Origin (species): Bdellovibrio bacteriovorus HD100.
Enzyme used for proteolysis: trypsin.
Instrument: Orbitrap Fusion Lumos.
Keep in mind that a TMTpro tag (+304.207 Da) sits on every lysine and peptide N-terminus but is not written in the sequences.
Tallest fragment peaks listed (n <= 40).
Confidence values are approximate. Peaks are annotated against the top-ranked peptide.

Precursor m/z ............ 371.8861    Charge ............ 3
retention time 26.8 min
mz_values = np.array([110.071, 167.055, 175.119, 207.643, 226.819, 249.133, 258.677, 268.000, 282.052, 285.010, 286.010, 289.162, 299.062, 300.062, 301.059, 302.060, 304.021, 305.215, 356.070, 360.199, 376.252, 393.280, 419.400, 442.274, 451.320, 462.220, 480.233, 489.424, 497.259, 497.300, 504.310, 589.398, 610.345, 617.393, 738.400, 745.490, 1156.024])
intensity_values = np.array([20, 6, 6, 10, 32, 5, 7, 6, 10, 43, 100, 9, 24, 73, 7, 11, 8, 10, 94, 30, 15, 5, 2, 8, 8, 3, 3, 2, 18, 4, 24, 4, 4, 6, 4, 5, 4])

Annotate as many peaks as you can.
immonium H (110.071) | y1 (175.119) | y5(2+) (249.133) | y3 (289.162) | cleaved tag (305.215) | y4 (360.199) | b1 (376.252) | y5-NH3 (480.233) | y5 (497.259) | b2 (504.310) | a3 (589.398) | y6 (610.345) | b3 (617.393) | y7 (738.400)

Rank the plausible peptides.
AQIHAGGR
Match confidence: 99%
Alternatives: none close

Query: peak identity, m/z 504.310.
m/z 504.310 is due to b2, that is, the first 2 residues (AQ), charge 1+.